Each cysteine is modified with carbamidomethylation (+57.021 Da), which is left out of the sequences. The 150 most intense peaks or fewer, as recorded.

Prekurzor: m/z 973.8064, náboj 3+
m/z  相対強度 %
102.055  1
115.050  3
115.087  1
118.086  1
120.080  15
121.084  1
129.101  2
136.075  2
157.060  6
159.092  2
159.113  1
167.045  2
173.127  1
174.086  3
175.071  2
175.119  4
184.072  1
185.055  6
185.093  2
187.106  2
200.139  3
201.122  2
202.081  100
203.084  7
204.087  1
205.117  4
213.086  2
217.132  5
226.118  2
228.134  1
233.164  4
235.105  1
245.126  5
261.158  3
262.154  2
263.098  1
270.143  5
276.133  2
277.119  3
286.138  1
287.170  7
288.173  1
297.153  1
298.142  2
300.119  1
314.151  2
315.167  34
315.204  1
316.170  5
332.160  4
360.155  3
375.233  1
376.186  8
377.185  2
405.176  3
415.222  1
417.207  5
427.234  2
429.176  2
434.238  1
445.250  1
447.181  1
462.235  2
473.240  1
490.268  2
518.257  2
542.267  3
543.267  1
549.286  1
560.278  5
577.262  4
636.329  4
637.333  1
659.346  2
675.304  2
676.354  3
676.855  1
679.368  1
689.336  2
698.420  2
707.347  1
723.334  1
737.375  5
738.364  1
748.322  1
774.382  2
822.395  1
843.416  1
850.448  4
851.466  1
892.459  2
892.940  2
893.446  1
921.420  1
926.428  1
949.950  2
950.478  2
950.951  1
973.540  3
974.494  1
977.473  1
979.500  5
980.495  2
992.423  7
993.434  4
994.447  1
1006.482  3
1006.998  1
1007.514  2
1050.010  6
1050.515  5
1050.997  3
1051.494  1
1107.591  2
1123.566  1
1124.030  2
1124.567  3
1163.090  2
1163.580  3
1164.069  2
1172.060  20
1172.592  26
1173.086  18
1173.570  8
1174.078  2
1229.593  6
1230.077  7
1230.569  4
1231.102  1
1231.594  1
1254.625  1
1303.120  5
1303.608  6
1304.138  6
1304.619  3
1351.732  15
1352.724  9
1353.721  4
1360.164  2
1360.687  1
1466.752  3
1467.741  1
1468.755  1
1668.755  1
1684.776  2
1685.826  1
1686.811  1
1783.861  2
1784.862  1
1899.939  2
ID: SNIFDPFSLDVW(diox)DPFKELTSSSLSR, good, 85%
Modified residues: dioxidation on W12
Chemical formula: C132H195N31O44
Theoretical neutral mass: 2918.3974 Da
Precursor error: -0.0 ppm
Matched intensity: 63%
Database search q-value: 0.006
Source protein: 17.6 kDa class I heat shock protein 2 (HSP17.6B, Q9ZW31)
Ion assignments: y1 +R at 175.12, y2 +S at 262.15, y3 +L at 375.23, y5 +SS at 549.29, y6 +S at 636.33, y7 +T at 737.38, y8 +L at 850.45, y9 +E at 979.50, y10 +K at 1107.59, y12 +PF at 1351.73, y12(2+) at 676.35, y13 +D at 1466.75, y14 +W(diox) at 1684.78, y15 +V at 1783.86, y15(2+) at 892.46, y16(2+) +D at 949.95, y17(2+) +L at 1006.48, y18(2+) +S at 1050.01, y19(2+) +F at 1123.57, y20(2+) +P at 1172.06, y22(2+) +FD at 1303.12, b2 +SN at 202.08, b3 +I at 315.17, b4 +F at 462.24, b5 +D at 577.26, b21(2+) at 1229.59, y2-NH3 at 245.13, y20-H2O(2+) at 1163.09, y20-NH3(2+) at 1163.58, b2-H2O at 184.07, b2-NH3 at 185.06, b3-H2O at 297.15, b3-NH3 at 298.14, a2 at 174.09, a3 at 287.17, a4 at 434.24, int. SS-H2O at 157.06, int. SL-CO at 173.13, int. SS at 175.07, int. DP-CO at 185.09, int. NI-CO at 200.14, int. SL at 201.12, int. DP at 213.09, int. NI at 228.13, int. IF-CO at 233.16, int. FS at 235.11, int. IF at 261.16, int. PFS-H2O at 314.15, int. PFS at 332.16, int. FDP at 360.16, int. IFD at 376.19, int. IFDP at 473.24, imm(E) at 102.06, imm(F) at 120.08, imm(W) at 159.09, imm(F) M+1 at 121.08, b2 M+1 at 203.08, b2 M+2 at 204.09, a3 M+1 at 288.17, b3 M+1 at 316.17, y6 M+1 at 637.33, y12(2+) M+1 at 676.86, y9 M+1 at 980.50, y18(2+) M+1 at 1050.52, y12 M+1 at 1352.72, y12 M+2 at 1353.72, y15 M+1 at 1784.86

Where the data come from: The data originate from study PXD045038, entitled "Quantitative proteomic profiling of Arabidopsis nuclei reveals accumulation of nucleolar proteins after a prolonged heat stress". Sample origin: Arabidopsis thaliana. The study asks how heat stress changes the nuclear proteome of Arabidopsis seedlings. Nuclei were isolated from 15-day-old Col-0 seedlings at 22 °C, after 37 °C for 4 h or 24 h, and after 24 h recovery at 22 °C, with three biological replicates each, and analysed by label-free quantification. Protease for the digest: trypsin. Spectra from Q Exactive Plus.